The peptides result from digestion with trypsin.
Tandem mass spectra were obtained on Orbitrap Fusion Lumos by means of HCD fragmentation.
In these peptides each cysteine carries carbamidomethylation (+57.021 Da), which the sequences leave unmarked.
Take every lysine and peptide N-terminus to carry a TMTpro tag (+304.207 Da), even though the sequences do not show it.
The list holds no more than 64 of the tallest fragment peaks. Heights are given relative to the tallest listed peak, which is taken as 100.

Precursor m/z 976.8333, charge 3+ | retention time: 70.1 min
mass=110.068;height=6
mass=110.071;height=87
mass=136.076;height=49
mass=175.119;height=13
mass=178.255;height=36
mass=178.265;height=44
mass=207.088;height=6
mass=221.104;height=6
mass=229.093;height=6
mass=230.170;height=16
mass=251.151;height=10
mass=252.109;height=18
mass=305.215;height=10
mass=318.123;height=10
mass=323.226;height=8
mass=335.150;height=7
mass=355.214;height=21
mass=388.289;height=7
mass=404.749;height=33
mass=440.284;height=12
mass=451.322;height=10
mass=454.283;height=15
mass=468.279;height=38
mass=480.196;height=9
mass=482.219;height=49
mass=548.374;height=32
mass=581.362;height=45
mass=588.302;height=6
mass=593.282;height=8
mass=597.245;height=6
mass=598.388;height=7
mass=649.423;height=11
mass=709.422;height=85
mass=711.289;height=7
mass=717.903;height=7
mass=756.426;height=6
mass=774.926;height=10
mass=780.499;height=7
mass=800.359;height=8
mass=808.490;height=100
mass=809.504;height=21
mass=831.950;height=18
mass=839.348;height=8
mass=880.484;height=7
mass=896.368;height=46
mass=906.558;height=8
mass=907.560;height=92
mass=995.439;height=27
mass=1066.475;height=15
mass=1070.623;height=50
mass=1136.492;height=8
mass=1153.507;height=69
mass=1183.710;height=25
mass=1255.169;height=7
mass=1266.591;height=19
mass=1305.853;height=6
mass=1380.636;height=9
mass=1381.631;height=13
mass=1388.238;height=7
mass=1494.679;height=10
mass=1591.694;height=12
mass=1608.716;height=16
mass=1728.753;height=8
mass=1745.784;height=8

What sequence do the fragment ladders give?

Charge 3+ and m/z 976.8333 put the neutral mass of the precursor at 2927.478 Da.

Start at 19.018 (water plus a proton) and follow the y series from the C-terminus:
y1 175.119: +156.101 = R
y2 335.150: +160.031 = C(+57.02)
y3 482.219: +147.069 = F
y4 597.245: +115.026 = D
y5 711.289: +114.044 = N
y6 839.348: +128.059 = Q
y7 896.368: +57.020 = G
y8 995.439: +99.071 = V
y9 1066.475: +71.036 = A
y10 1153.507: +87.032 = S
y11 1266.591: +113.084 = L/I
y12 1380.636: +114.045 = N
y13 1494.679: +114.043 = N
y14 1608.716: +114.037 = N
y15 1745.784: +137.068 = H
Step from the final y ion to the whole peptide (MH+): 1182.70 = a stretch that the mass alone does not identify

b ions, from the N-terminus, starting at a proton (1.007):
b1 468.279: +467.272 = Y with the terminal +304.21
b2 581.362: +113.083 = L/I
b3 709.422: +128.060 = Q
b4 808.490: +99.068 = V
b5 907.560: +99.070 = V
b6 1070.623: +163.063 = Y
b7 1183.710: +113.087 = L/I

Assigned peptide YIQVVYLHNNNISAVGQNDFCR, theoretical mass 2927.467 Da. The mass differences alone cannot distinguish L from I.

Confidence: confident
Assignments: 175.119 y1 +R, 335.150 y2 +C, 482.219 y3 +F, 597.245 y4 +D, 711.289 y5 +N, 839.348 y6 +Q, 896.368 y7 +G, 995.439 y8 +V, 1066.475 y9 +A, 1153.507 y10 +S, 1266.591 y11 +I, 1380.636 y12 +N, 1494.679 y13 +N, 1608.716 y14 +N, 1745.784 y15 +H, 468.279 b1 +Y, 581.362 b2 +I, 709.422 b3 +Q, 808.490 b4 +V, 907.560 b5 +V, 1070.623 b6 +Y, 1183.710 b7 +L, 717.903 b9²⁺ +HN, 774.926 b10²⁺ +N, 831.950 b11²⁺ +N, 318.123 y2-NH3, 1591.694 y14-NH3, 1728.753 y15-NH3, 440.284 a1, 780.499 a4, 229.093 internal-NN, 251.151 internal-LH, 252.109 internal-HN, 480.196 internal-HNNN, 110.071 Imm-H, 136.076 Imm-Y, 305.215 whole tag, 1381.631 y12 iso1